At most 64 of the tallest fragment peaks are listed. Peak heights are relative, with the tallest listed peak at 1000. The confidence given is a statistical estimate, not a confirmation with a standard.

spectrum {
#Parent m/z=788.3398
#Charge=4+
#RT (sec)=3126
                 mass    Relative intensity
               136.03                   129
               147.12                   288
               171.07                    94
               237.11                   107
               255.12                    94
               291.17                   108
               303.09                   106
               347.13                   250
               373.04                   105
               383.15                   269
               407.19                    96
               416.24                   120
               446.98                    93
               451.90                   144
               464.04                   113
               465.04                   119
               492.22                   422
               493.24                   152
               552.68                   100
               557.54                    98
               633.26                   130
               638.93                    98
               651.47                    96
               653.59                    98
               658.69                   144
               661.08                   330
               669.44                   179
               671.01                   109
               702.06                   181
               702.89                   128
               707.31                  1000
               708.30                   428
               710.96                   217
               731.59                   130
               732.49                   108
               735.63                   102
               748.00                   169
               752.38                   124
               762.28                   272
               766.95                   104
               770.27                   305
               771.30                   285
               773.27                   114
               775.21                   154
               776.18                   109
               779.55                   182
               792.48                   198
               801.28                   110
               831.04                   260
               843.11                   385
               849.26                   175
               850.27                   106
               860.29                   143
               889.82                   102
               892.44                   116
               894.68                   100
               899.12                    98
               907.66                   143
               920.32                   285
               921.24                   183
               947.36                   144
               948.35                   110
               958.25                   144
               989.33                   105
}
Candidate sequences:
#1 SSNRSETSASDNTETYQEDTSSSGHPTFK 0.99
Modifications: none; Molecular formula: C126H192N38O57; Theoretical neutral mass: 3149.3294 Da; Intensity explained: 34%; Bond coverage: 12 of 28; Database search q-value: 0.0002; Source protein: E3 ubiquitin-protein ligase RNF138 (Rnf138, Q9CQE0); Location: 130-158; Precursor neutral mass: 3149.330 Da
Marked peaks: y1 at 147.12, y4 at 492.22, y7 at 773.27, y8 at 860.29, y9 at 947.36, y14²⁺ at 792.48, y15²⁺ at 843.11, y16²⁺ at 907.66, b6 at 661.08, b7 at 762.28, b8 at 849.26, b9 at 920.32, b13²⁺ at 669.44, b10-H2O at 989.33, imm(Y) at 136.03, y4 iso1 at 493.24, b8 iso1 at 850.27, b9 iso1 at 921.24, y9 iso1 at 948.35

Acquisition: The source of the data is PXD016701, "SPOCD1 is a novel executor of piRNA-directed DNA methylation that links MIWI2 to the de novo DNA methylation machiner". Species: Mus musculus. Sample details: material: foetal testis; time: embryonic day 16.5; genotype: Spocd1 HA-tagged (Spocd1HA/+); treatment: benzonase; extract: anti-HA immunoprecipitation. The peptides result from digestion with trypsin. Spectra were acquired by HCD fragmentation; the instrument was Orbitrap Fusion Lumos. Low-resolution MS/MS; allow 0.5 m/z on fragment masses.